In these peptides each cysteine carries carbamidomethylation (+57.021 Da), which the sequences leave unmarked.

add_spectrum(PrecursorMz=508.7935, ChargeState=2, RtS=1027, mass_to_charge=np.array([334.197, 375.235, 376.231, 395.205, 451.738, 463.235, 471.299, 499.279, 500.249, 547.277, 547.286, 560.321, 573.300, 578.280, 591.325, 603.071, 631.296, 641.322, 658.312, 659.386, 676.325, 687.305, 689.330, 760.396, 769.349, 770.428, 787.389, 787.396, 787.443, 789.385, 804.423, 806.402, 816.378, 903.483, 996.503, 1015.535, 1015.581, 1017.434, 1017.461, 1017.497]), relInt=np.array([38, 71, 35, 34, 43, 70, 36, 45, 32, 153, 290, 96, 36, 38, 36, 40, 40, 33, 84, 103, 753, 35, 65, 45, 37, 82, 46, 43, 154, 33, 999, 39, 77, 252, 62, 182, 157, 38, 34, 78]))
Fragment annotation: y3+ +TVR (375.235); y5+ +GD (547.286); y6+ +E (676.325); y7+ +K (804.423); y8+ +V (903.483); y6-H2O+ (658.312); y7-NH3+ (787.396)
Putative IDs:
1. LVKEGDTVR - very strong
Modified residues: none; Precursor error: +6.1 ppm; Share of listed intensity explained: 55%; Bond coverage: 5 of 8; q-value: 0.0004; Species: Chryseobacterium nematophagum; Observed mass: 1015.572 Da; Residues the ladder does not order: G5-D6, T7-R9

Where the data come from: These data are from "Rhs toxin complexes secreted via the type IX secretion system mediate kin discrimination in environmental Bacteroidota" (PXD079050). The analysed material came from Chryseobacterium nematophagum. The digest was prepared with trypsin. Data were collected on timsTOF HT.